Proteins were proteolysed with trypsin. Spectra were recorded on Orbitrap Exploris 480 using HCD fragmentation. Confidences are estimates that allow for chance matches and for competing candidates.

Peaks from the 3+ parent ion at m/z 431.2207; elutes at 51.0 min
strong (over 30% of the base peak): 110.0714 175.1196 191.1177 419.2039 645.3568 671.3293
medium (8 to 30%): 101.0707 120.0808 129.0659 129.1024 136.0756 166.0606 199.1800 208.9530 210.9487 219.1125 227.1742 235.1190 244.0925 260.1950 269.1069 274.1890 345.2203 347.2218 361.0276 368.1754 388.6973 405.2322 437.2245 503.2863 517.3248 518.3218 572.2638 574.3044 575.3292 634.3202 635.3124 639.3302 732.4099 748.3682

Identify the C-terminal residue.
R (arginine).

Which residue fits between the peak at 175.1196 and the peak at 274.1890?
The peaks are 99.0694 apart, matching valine (V) with residue mass 99.0684.

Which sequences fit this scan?
RFDPHFM(+15.99)AVR [0.90]

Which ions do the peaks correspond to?
110.07 = immonium H, 120.08 = immonium F, 175.12 = y1, 274.19 = y2, 345.22 = y3, 388.70 = y6^2, 419.20 = b3, 437.22 = y7^2, 575.33 = y5-64, 635.31 = b5-18, 639.33 = y5

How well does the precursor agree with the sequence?
Compared with the calculated m/z (431.2170), the error amounts to +8.6 ppm.

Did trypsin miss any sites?
1 missed: after R1.